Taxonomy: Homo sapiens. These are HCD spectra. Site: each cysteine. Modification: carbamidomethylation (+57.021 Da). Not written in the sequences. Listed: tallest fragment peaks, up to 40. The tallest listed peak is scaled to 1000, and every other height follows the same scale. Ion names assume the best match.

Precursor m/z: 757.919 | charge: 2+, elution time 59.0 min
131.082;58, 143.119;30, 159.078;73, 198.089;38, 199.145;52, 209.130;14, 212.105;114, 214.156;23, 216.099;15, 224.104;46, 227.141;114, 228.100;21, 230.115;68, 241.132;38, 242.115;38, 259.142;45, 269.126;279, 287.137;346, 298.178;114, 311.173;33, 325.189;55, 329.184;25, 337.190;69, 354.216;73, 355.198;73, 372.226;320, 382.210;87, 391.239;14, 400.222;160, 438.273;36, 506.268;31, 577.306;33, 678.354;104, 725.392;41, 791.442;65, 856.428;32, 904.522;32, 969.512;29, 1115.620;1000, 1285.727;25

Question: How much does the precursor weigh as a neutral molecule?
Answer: Neutral mass = 2 × (m/z − 1.00728) = 1513.823 Da.

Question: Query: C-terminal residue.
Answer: Residue: lysine (K).

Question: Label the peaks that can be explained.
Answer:
391.24  y3
506.27  y4
577.31  y5
678.35  y6
791.44  y7
904.52  y8
1115.62  y10
1285.73  y12
159.08  b2
230.12  b3
287.14  b4
400.22  b5
212.11  b3-H2O
269.13  b4-H2O
382.21  b5-H2O
131.08  a2
259.14  a4
372.23  a5
325.19  internal IPN
438.27  internal IPNL

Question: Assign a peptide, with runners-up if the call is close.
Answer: {"SAAGIPNLITADMIK": 0.99}

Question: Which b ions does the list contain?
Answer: b2, b3, b4 and b5.